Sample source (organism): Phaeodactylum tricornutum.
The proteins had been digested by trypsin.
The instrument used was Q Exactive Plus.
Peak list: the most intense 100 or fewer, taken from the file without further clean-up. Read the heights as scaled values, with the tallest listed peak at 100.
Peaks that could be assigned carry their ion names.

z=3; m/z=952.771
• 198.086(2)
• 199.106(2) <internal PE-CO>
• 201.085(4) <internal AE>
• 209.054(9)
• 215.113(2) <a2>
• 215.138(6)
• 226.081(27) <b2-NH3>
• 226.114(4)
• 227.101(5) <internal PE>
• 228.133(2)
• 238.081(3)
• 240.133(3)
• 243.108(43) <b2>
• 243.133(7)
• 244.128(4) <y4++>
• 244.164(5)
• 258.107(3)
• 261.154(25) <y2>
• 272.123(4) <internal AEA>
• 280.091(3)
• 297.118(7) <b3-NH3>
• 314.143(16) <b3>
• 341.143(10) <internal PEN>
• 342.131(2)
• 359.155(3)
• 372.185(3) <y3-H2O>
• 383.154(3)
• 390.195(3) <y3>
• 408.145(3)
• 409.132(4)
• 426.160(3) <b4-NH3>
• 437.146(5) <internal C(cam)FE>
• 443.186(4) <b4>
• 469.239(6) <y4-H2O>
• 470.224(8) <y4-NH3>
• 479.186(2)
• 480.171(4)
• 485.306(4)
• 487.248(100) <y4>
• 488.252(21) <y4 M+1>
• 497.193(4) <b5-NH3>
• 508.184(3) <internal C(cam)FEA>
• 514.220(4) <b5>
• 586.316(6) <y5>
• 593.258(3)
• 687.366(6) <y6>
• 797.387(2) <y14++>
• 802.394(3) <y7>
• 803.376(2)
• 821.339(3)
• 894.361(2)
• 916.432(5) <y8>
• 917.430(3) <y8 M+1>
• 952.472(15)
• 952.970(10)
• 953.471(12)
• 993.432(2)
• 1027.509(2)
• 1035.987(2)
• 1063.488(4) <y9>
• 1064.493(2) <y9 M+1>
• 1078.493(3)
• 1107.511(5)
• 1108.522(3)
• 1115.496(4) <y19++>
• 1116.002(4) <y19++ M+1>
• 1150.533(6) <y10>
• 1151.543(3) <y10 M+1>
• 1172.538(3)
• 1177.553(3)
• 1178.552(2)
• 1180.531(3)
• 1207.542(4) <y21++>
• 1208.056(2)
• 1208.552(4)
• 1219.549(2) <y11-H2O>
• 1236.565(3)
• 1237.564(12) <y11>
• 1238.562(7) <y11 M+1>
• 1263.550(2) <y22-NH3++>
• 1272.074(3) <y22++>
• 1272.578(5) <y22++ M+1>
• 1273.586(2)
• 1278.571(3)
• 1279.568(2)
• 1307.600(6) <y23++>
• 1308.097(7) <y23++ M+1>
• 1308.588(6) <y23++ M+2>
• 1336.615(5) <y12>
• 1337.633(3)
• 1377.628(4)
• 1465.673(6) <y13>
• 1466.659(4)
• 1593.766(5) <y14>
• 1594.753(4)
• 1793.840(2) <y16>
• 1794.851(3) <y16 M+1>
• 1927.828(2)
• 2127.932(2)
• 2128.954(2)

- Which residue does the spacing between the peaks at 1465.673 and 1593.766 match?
  The interval measures 128.093 and matches lysine (K), residue mass 128.095.

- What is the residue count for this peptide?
  It has 25 residues.

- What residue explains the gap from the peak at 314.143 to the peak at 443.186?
  The peaks are 129.043 apart, matching glutamate (E) with residue mass 129.043.

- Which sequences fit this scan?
  NQAEALC(cam)FEAEKEVSSFNDTVPENK
Confidence in the match: near certain, 99%

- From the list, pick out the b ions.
  b2, b3, b4 and b5.

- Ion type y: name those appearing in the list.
  y2, y3, y4, y5, y6, y7, y8, y9, y10, y11, y12, y13, y14, y16, y19, y21, y22 and y23.

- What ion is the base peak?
  You are looking at y4 at m/z 487.248, which corresponds to the last 4 residues (PENK), charge 1+.

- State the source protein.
  Chaperone protein dnaK (dnaK, A0T0H7), residues 532 to 556.